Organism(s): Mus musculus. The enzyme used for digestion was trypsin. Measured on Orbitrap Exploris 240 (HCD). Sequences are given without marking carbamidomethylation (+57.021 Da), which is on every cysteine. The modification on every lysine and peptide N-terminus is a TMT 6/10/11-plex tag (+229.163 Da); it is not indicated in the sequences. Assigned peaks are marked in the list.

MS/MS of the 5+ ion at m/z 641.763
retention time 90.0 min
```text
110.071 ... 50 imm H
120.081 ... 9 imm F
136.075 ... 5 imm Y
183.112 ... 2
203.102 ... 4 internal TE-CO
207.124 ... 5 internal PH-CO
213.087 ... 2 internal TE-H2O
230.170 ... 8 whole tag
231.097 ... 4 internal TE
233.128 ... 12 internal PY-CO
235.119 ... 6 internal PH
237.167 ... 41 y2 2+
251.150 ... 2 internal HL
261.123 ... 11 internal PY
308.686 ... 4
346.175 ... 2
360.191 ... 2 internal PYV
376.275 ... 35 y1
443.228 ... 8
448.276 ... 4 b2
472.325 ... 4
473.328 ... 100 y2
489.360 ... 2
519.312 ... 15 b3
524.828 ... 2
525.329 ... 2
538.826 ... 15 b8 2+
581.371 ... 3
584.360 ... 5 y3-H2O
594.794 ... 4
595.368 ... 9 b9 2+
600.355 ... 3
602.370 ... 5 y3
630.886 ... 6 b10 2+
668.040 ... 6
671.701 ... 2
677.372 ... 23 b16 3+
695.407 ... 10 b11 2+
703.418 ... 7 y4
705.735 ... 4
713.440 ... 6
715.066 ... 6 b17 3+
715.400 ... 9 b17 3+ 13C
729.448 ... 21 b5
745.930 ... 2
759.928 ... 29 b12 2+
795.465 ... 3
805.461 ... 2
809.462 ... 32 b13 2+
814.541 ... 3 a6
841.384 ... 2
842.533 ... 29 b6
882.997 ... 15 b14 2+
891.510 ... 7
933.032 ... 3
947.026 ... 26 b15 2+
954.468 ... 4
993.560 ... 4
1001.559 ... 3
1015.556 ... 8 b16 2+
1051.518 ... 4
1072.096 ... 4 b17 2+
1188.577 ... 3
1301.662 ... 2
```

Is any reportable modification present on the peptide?
The answer is no.

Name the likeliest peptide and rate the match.
AFAPILPHLAEEVFQHIPYVTEPK
Confidence: 0.99

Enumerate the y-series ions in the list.
y1, y2, y3 and y4.

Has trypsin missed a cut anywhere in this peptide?
No missed cleavages.

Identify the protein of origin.
Isoleucine--tRNA ligase, mitochondrial (Iars2, Q8BIJ6), residues 833 to 856.

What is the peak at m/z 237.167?
Ion: y2 2+. m/z: 237.167. Corresponds to the last 2 residues (PK), charge 2+.